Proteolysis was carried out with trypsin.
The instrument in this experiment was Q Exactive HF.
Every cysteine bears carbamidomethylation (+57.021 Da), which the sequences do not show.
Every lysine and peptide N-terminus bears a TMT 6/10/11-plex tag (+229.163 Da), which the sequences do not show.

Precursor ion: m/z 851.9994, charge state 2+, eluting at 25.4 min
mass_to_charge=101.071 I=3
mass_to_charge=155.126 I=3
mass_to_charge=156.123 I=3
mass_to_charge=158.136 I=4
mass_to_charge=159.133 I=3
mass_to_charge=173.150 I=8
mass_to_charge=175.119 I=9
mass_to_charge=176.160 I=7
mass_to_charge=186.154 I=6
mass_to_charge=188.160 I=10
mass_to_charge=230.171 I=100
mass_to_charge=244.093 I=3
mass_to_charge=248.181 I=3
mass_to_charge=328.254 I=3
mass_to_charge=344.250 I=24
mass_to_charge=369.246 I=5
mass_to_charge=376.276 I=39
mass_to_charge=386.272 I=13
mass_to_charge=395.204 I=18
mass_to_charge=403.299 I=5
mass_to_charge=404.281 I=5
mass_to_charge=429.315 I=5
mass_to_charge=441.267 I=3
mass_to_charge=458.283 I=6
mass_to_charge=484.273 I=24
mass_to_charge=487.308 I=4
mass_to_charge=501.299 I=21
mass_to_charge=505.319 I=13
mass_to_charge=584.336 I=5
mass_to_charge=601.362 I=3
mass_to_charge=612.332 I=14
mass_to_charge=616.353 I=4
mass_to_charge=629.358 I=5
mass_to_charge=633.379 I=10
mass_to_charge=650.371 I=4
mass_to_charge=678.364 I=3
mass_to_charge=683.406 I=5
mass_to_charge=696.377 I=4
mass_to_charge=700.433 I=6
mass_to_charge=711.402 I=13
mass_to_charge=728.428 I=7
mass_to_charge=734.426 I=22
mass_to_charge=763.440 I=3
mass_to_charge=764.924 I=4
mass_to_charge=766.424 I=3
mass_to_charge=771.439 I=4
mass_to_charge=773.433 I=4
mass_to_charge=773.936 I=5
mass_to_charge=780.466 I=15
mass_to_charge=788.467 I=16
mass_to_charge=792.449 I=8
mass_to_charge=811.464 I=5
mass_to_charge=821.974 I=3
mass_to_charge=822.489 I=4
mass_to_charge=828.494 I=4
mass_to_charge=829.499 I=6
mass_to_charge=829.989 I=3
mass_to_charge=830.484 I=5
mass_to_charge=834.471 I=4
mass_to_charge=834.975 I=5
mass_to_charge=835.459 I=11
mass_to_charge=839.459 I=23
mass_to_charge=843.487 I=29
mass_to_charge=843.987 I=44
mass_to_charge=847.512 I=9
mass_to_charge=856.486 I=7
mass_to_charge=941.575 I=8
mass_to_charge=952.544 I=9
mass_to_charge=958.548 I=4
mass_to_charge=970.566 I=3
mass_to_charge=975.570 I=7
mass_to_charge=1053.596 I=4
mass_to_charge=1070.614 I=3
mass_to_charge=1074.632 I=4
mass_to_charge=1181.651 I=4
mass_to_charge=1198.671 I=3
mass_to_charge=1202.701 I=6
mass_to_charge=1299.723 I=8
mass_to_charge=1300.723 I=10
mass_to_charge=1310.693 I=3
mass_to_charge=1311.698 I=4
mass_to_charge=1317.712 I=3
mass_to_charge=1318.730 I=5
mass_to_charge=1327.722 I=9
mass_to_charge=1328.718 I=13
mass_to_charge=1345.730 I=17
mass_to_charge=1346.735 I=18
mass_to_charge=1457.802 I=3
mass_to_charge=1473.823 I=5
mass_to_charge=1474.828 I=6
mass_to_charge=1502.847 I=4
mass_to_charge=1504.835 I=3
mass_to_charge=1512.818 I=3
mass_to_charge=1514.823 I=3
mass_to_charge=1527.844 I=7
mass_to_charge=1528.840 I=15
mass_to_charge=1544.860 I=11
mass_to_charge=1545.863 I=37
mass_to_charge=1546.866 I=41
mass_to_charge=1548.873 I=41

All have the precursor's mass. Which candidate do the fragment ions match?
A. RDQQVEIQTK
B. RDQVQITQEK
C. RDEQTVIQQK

It's B: RDQVQITQEK. How many b and y ions does each candidate match? 10 for A, 17 for B and 6 for C.

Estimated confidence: 0.99
Marked peaks: 376.276 y1 +K | 505.319 y2 +E | 633.379 y3 +Q | 734.426 y4 +T | 847.512 y5 +I | 975.570 y6 +Q | 1074.632 y7 +V | 1202.701 y8 +Q | 1317.712 y9 +D | 386.272 b1 +R | 501.299 b2 +D | 629.358 b3 +Q | 728.428 b4 +V | 856.486 b5 +Q | 1070.614 b7 +IT | 1198.671 b8 +Q | 1327.722 b9 +E | 487.308 y2-H2O | 616.353 y3-NH3 | 829.499 y5-H2O | 830.484 y5-NH3 | 958.548 y6-NH3 | 1299.723 y9-H2O | 484.273 b2-NH3 | 612.332 b3-NH3 | 711.402 b4-NH3 | 839.459 b5-NH3 | 952.544 b6-NH3 | 1053.596 b7-NH3 | 1181.651 b8-NH3 | 1310.693 b9-NH3 | 601.362 a3 | 700.433 a4 | 828.494 a5 | 843.487 precursor-NH3++ | 101.071 Q immonium | 230.171 tag ion | 843.987 precursor-NH3++ isotope | 1300.723 y9-H2O isotope | 1311.698 b9-NH3 isotope | 1328.718 b9 isotope